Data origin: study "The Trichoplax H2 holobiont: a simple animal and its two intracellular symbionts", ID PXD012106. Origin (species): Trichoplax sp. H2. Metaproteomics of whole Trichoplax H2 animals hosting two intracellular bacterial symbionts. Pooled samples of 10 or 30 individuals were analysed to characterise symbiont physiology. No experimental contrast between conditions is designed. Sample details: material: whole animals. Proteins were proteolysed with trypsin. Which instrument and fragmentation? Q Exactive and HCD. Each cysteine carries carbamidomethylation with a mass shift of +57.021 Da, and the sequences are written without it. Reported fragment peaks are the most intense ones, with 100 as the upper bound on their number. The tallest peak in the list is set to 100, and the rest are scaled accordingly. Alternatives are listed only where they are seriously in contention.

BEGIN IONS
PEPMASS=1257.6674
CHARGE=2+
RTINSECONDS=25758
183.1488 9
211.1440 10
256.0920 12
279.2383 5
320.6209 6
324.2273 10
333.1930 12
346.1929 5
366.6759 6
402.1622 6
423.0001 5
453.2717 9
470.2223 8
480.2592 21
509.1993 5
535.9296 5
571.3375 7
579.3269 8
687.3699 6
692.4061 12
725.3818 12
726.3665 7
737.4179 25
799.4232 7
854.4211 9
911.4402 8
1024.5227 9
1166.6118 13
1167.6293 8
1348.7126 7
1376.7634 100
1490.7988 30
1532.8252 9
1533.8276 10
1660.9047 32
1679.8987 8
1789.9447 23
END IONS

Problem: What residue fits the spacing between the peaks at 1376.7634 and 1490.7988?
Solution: Gap of 114.0354 observed, consistent with residue mass 114.0429 for asparagine (N).

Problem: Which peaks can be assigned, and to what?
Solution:
| m/z | ion |
|---|---|
| 333.19 | y2 +WK |
| 480.26 | y3 +F |
| 579.33 | y4 +V |
| 692.41 | y5 +I |
| 1166.61 | y9 |
| 1376.76 | y11 +PL |
| 1490.80 | y12 +N |
| 1660.90 | y14 +GL |
| 1789.94 | y15 +E |
| 402.16 | b4 |
| 725.38 | b7 +PLL |
| 854.42 | b8 +E |
| 911.44 | b9 +G |
| 1024.52 | b10 +L |
| 1348.71 | b13 +NPL |
| 256.09 | b3-H2O |
| 183.15 | internal-PL-CO |
| 211.14 | internal-PL |
| 324.23 | internal-PLL |
| 453.27 | internal-PLLE |
| 687.37 | internal-PFTEIV |

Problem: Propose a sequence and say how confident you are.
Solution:
- DSAQPLLEGLNPLPFTEIVFWK [0.99]